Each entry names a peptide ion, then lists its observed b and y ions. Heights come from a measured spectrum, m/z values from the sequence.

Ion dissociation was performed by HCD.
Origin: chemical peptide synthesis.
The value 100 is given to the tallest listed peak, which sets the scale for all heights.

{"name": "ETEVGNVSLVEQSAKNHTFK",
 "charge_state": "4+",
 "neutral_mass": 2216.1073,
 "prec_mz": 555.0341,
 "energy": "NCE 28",
 "peak_list": [[147.113,2,"y(1)"],[231.098,4,"b(2)"],[294.181,4,"y(2)"],[360.140,3,"b(3)"],[430.226,4,"y(11)+++"],[459.209,2,"b(4)"],[467.921,4,"y(12)+++"],[496.932,4,"y(13)+++"],[516.230,2,"b(5)"],[529.954,3,"y(14)+++"],[530.780,8,"y(9)++"],[532.288,2,"y(4)"],[586.976,2,"y(16)+++"],[595.302,24,"y(10)++"],[630.273,13,"b(6)"],[644.836,64,"y(11)++"],[646.331,6,"y(5)"],[701.378,60,"y(12)++"],[729.341,4,"b(7)"],[744.894,100,"y(13)++"],[774.426,3,"y(6)"],[794.428,15,"y(14)++"],[845.463,3,"y(7)"],[851.450,3,"y(15)++"],[879.960,8,"y(16)++"],[932.495,5,"y(8)"],[1060.553,2,"y(9)"],[1189.596,3,"y(10)"]]}

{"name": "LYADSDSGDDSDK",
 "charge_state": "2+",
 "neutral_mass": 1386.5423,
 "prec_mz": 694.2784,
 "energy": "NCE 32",
 "peak_list": [[147.113,4,"y(1)"],[262.140,7,"y(2)"],[277.155,51,"b(2)"],[348.192,7,"b(3)"],[349.172,10,"y(3)"],[463.219,4,"b(4)"],[464.199,12,"y(4)"],[550.251,3,"b(5)"],[579.226,7,"y(5)"],[636.247,100,"y(6)"],[637.736,2,"y(12)++"],[665.278,6,"b(6)"],[723.279,31,"y(7)"],[809.331,3,"b(8)"],[838.306,35,"y(8)"],[925.338,37,"y(9)"],[1040.365,40,"y(10)"],[1111.402,100,"y(11)"],[1126.417,3,"b(11)"],[1274.465,15,"y(12)"]]}

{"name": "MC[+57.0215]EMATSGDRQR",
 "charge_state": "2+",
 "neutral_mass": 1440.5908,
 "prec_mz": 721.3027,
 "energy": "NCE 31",
 "peak_list": [[175.119,41,"y(1)"],[292.078,59,"b(2)"],[303.178,35,"y(2)"],[359.683,5,"y(6)++"],[410.207,11,"y(7)++"],[421.121,94,"b(3)"],[445.726,10,"y(8)++"],[459.279,100,"y(3)"],[511.246,59,"y(9)++"],[552.161,19,"b(4)"],[575.767,13,"y(10)++"],[623.199,10,"b(5)"],[655.782,26,"y(11)++"],[718.359,8,"y(6)"],[724.246,5,"b(6)"],[819.407,13,"y(7)"],[890.444,12,"y(8)"],[983.327,13,"b(9)"],[1139.428,13,"b(10)"],[1267.486,15,"b(11)"]]}

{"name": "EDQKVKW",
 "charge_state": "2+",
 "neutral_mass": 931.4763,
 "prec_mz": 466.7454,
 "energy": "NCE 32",
 "peak_list": [[205.097,100,"y(1)"],[245.077,12,"b(2)"],[333.192,78,"y(2)"],[344.711,15,"y(5)++"],[364.701,7,"b(6)++"],[373.135,17,"b(3)"],[402.224,22,"y(6)++"],[432.261,22,"y(3)"],[501.230,10,"b(4)"],[560.355,37,"y(4)"],[600.299,35,"b(5)"],[688.414,13,"y(5)"],[728.394,26,"b(6)"],[803.441,23,"y(6)"]]}

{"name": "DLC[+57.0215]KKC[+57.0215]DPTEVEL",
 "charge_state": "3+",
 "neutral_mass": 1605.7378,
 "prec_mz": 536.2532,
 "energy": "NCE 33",
 "peak_list": [[132.102,100,"y(1)"],[229.118,27,"b(2)"],[389.149,13,"b(3)"],[460.702,8,"b(7)++"],[545.758,4,"y(9)++"],[559.752,16,"b(9)++"],[624.273,43,"b(10)++"],[645.339,3,"b(5)"],[673.808,19,"b(11)++"],[738.329,9,"b(12)++"],[805.370,2,"b(6)"],[920.396,11,"b(7)"],[1118.497,5,"b(9)"],[1247.539,3,"b(10)"]]}

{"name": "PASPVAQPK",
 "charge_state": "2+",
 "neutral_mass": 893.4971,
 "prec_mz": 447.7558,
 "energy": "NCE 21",
 "peak_list": [[169.097,56,"b(2)"],[244.166,14,"y(2)"],[256.129,57,"b(3)"],[320.195,9,"y(6)++"],[363.711,20,"y(7)++"],[372.224,2,"y(3)"],[443.261,5,"y(4)"],[452.250,2,"b(5)"],[523.287,2,"b(6)"],[542.330,5,"y(5)"],[639.382,78,"y(6)"],[651.346,9,"b(7)"],[726.414,100,"y(7)"],[797.452,31,"y(8)"]]}

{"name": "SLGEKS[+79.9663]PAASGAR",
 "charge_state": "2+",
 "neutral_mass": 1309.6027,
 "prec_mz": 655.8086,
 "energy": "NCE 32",
 "peak_list": [[175.119,8,"y(1)"],[201.123,15,"b(2)"],[258.145,16,"b(3)"],[303.178,5,"y(3)"],[315.172,9,"y(7)++"],[387.187,17,"b(4)"],[390.210,13,"y(4)"],[461.247,9,"y(5)"],[462.719,16,"y(9)++"],[515.282,9,"b(5)"],[527.240,2,"y(10)++"],[532.284,4,"y(6)"],[555.751,28,"y(11)++"],[612.293,7,"y(12)++"],[629.337,100,"y(7)"],[682.281,3,"b(6)"],[796.335,18,"y(8)"],[924.430,6,"y(9)"],[1110.494,13,"y(11)"]]}

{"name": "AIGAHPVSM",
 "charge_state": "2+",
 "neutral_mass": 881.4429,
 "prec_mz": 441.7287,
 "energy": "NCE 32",
 "peak_list": [[150.058,57,"y(1)"],[185.128,39,"b(2)"],[237.090,49,"y(2)"],[242.150,5,"b(3)"],[313.187,3,"b(4)"],[336.159,4,"y(3)"],[433.212,79,"y(4)"],[450.246,24,"b(5)"],[547.299,11,"b(6)"],[570.270,19,"y(5)"],[641.308,4,"y(6)"],[646.367,11,"b(7)"],[698.329,100,"y(7)"],[733.399,6,"b(8)"],[811.413,13,"y(8)"]]}

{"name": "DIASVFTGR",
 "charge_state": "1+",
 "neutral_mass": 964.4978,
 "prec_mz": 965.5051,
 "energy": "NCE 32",
 "peak_list": [[175.119,22,"y(1)"],[229.118,11,"b(2)"],[232.140,6,"y(2)"],[300.155,14,"b(3)"],[333.188,7,"y(3)"],[387.187,21,"b(4)"],[480.257,8,"y(4)"],[486.256,7,"b(5)"],[579.325,4,"y(5)"],[633.324,7,"b(6)"],[666.357,5,"y(6)"],[734.372,3,"b(7)"],[737.394,5,"y(7)"],[850.478,100,"y(8)"]]}

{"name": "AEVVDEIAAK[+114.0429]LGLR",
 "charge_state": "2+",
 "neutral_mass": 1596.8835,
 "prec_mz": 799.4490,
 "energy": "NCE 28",
 "peak_list": [[175.119,7,"y(1)"],[201.087,28,"b(2)"],[288.203,8,"y(2)"],[300.155,52,"b(3)"],[345.224,30,"y(3)"],[399.224,14,"b(4)"],[458.309,29,"y(4)"],[478.306,1,"y(8)++"],[514.251,12,"b(5)"],[542.827,2,"y(9)++"],[600.341,7,"y(10)++"],[627.340,4,"b(11)++"],[643.293,26,"b(6)"],[649.875,22,"y(11)++"],[699.409,19,"y(12)++"],[700.446,29,"y(5)"],[756.377,22,"b(7)"],[763.930,2,"y(13)++"],[771.484,57,"y(6)"],[827.415,15,"b(8)"],[842.521,100,"y(7)"],[898.452,9,"b(9)"],[955.605,41,"y(8)"],[1084.647,26,"y(9)"],[1140.589,8,"b(10)"],[1199.674,67,"y(10)"],[1253.674,6,"b(11)"],[1298.743,27,"y(11)"],[1310.695,2,"b(12)"],[1397.811,5,"y(12)"],[1423.779,2,"b(13)"]]}

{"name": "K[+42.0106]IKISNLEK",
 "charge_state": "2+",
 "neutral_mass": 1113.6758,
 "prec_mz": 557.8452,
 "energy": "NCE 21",
 "peak_list": [[147.113,65,"y(1)"],[276.155,29,"y(2)"],[284.197,58,"b(2)"],[389.239,4,"y(3)"],[412.292,12,"b(3)"],[416.250,10,"y(7)++"],[420.271,12,"b(7)++"],[484.792,29,"b(8)++"],[503.282,9,"y(4)"],[525.376,18,"b(4)"],[590.314,32,"y(5)"],[703.398,39,"y(6)"],[726.451,15,"b(6)"],[831.493,100,"y(7)"],[839.535,36,"b(7)"],[944.578,4,"y(8)"],[968.578,83,"b(8)"]]}

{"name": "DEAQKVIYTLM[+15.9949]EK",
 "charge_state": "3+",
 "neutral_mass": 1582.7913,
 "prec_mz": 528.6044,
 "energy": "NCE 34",
 "peak_list": [[147.113,30,"y(1)"],[245.077,100,"b(2)"],[268.641,2,"y(4)++"],[276.155,14,"y(2)"],[286.637,2,"b(5)++"],[316.114,20,"b(3)"],[319.165,6,"y(5)++"],[336.172,3,"b(6)++"],[400.697,9,"y(6)++"],[423.191,39,"y(3)"],[444.173,28,"b(4)"],[536.275,39,"y(4)"],[570.820,12,"y(9)++"],[572.267,20,"b(5)"],[637.323,62,"y(5)"],[670.368,16,"y(11)++"],[671.336,66,"b(6)"],[784.420,17,"b(7)"],[800.386,52,"y(6)"],[913.470,20,"y(7)"],[1012.538,11,"y(8)"],[1140.633,3,"y(9)"]]}